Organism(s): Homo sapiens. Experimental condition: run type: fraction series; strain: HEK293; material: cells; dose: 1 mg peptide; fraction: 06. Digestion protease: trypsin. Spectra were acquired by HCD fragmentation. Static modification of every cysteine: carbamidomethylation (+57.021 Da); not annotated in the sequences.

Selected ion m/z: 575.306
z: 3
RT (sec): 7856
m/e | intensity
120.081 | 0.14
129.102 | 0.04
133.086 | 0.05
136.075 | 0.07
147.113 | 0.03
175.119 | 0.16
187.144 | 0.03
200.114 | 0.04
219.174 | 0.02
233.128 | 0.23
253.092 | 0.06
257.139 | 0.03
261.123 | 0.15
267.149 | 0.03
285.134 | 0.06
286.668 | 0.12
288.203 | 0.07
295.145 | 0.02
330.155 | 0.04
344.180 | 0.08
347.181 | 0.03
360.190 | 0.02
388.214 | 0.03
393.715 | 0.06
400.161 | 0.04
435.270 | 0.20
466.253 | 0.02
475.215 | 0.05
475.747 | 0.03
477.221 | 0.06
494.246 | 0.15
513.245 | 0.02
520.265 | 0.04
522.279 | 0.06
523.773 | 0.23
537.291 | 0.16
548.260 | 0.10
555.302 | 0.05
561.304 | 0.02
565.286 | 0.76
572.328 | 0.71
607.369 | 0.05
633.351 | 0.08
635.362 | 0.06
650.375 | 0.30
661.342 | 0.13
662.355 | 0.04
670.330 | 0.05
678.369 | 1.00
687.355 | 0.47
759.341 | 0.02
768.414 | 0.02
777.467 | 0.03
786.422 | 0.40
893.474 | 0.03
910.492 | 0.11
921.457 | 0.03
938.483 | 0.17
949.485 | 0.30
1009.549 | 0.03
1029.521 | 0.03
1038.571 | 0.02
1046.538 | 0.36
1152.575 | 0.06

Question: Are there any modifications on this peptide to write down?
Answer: Yes, it is modified: carbamylation on the N-terminus.

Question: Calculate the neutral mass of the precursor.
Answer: M = (m/z − 1.00728) × 3 = 1722.896 Da.

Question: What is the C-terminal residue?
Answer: Arginine, i.e. R.

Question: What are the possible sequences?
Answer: [+43.0058]-RFFALPYVDHFLR
Conf.: firm

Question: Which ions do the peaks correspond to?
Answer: [(175.12, "y1"), (288.20, "y2"), (435.27, "y3"), (572.33, "y4"), (286.67, "y4++"), (687.36, "y5"), (344.18, "y5++"), (786.42, "y6"), (393.72, "y6++"), (949.49, "y7"), (1046.54, "y8"), (523.77, "y8++"), (200.11, "b1"), (347.18, "b2"), (494.25, "b3"), (565.29, "b4"), (678.37, "b5"), (388.21, "b6++"), (938.48, "b7"), (1152.58, "b9"), (555.30, "y4-NH3"), (670.33, "y5-NH3"), (768.41, "y6-H2O"), (1029.52, "y8-NH3"), (330.16, "b2-NH3"), (477.22, "b3-NH3"), (548.26, "b4-NH3"), (661.34, "b5-NH3"), (921.46, "b7-NH3"), (466.25, "a3"), (537.29, "a4"), (650.38, "a5"), (910.49, "a7"), (233.13, "int PY-CO"), (253.09, "int DH"), (257.14, "int HF-CO"), (261.12, "int PY"), (267.15, "int FF-CO"), (285.13, "int HF"), (295.15, "int FF"), (360.19, "int PYV"), (400.16, "int DHF"), (475.22, "int PYVD"), (513.25, "int DHFL"), (759.34, "int PYVDHF"), (120.08, "F immonium"), (136.08, "Y immonium")]